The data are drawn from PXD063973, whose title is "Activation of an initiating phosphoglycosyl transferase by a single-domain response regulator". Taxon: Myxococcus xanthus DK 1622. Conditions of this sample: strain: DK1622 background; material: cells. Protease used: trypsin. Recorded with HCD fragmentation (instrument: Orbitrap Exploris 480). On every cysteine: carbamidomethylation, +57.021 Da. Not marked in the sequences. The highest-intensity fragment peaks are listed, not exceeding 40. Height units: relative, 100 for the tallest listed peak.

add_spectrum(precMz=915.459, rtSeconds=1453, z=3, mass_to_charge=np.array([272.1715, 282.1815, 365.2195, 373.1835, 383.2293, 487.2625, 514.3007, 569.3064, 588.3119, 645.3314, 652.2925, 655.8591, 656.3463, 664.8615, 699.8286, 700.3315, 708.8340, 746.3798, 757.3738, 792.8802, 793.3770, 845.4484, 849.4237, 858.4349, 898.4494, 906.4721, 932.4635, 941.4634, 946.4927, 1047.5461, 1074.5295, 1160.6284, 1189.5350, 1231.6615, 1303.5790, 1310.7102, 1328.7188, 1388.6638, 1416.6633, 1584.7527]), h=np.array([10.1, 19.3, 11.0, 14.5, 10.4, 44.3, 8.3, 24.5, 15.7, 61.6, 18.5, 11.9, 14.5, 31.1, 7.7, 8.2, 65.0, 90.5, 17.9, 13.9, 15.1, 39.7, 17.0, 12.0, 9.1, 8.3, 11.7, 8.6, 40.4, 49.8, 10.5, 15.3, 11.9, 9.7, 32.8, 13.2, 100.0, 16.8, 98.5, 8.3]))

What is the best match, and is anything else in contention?
RSEPVSTTSEDNLPALTTVTGTPTNR, firm, 99%

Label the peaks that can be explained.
[(282.1815, "int(LPA)"), (373.1835, "b3"), (383.2293, "int(PALT)"), (487.2625, "y4"), (569.3064, "b5"), (588.3119, "y5"), (645.3314, "y6"), (652.2925, "b12++"), (655.8591, "y13-H2O++"), (664.8615, "y13++"), (699.8286, "b13-H2O++"), (700.3315, "b13-H2O++ isotope"), (708.8340, "b13++"), (746.3798, "y7"), (792.8802, "b15++"), (793.3770, "b15++ isotope"), (845.4484, "y8"), (849.4237, "b16++"), (858.4349, "b8"), (941.4634, "b18-H2O++"), (946.4927, "y9"), (1047.5461, "y10"), (1160.6284, "y11"), (1189.5350, "b11"), (1231.6615, "y12"), (1303.5790, "b12"), (1310.7102, "y13-H2O"), (1328.7188, "y13"), (1388.6638, "a13"), (1416.6633, "b13"), (1584.7527, "b15")]

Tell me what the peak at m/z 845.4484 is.
The peak at m/z 845.4484 is the ion y8, which here means the last 8 residues (VTGTPTNR), charge 1+.

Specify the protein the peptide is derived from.
Glycosyl transferase, group 1 (MXAN_2992, Q1D822), residues 351 to 376.

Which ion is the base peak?
Peak m/z 1328.7188 -> y13: the last 13 residues (PALTTVTGTPTNR), charge 1+.